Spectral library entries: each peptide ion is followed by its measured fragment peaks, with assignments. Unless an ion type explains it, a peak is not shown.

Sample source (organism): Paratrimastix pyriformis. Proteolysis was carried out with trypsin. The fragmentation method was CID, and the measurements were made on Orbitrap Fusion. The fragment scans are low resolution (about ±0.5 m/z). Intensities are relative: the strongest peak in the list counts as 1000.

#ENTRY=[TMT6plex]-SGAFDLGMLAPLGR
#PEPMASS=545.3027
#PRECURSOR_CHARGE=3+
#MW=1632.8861
mz 596.91 abund 1000 b10(2+);
mz 561.35 abund 655 b9(2+);
mz 442.27 abund 649 y4;
mz 513.26 abund 544 y5;
mz 504.78 abund 302 b8(2+);
mz 877.38 abund 211 b7;
mz 626.40 abund 209 y6;
mz 439.26 abund 121 b7(2+);
mz 514.26 abund 104 y5 isotope;
mz 1008.43 abund 96 b8;
mz 443.26 abund 84 y4 isotope;
mz 379.34 abund 80 y7(2+);
mz 878.49 abund 53 b7 isotope;
mz 707.38 abund 50 b5;
mz 814.42 abund 47 y8;
mz 1009.28 abund 42 b8 isotope;
mz 757.37 abund 41 y7;
mz 627.55 abund 36 y6 isotope;
mz 539.18 abund 22 precursor-H2O(3+);
mz 758.49 abund 14 y7 isotope;
mz 815.48 abund 14 y8 isotope
Assignment confidence: 99%